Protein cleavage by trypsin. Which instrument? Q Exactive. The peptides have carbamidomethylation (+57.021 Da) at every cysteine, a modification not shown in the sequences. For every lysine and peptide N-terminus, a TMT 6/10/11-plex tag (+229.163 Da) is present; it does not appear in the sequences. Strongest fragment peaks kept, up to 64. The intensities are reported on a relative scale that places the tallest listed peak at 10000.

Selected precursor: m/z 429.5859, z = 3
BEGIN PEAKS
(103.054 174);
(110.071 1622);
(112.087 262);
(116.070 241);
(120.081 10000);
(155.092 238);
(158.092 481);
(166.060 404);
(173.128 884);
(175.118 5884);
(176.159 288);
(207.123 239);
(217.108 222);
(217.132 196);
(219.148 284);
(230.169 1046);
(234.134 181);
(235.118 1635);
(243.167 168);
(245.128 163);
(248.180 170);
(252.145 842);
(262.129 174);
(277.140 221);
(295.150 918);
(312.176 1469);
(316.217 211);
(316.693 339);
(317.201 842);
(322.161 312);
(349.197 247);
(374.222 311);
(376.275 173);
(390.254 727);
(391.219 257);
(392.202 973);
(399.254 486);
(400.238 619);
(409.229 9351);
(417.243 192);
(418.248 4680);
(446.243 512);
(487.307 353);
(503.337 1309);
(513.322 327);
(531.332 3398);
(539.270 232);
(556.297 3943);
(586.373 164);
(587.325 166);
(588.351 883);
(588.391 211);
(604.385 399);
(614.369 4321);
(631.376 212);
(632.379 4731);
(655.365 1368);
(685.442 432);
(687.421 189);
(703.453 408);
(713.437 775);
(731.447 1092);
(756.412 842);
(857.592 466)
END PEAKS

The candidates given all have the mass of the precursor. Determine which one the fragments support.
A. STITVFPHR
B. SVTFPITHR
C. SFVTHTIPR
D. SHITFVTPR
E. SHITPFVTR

The answer is STITVFPHR, option A. Count of matched b and y ions: 11 for A, 3 for B, 2 for C, 3 for D and 3 for E.

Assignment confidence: 99%
Peak annotations:
175.12 y1
312.18 y2
409.23 y3
556.30 y4
655.37 y5
756.41 y6
317.20 b1
418.25 b2
531.33 b3
632.38 b4
731.45 b5
158.09 y1-17
295.15 y2-17
391.22 y3-18
392.20 y3-17
539.27 y4-17
400.24 b2-18
513.32 b3-18
614.37 b4-18
713.44 b5-18
390.25 a2
503.34 a3
604.39 a4
703.45 a5
207.12 internal PH-28
217.13 internal FP-28
235.12 internal PH
245.13 internal FP
110.07 immonium H
112.09 immonium R-17
120.08 immonium F
230.17 whole tag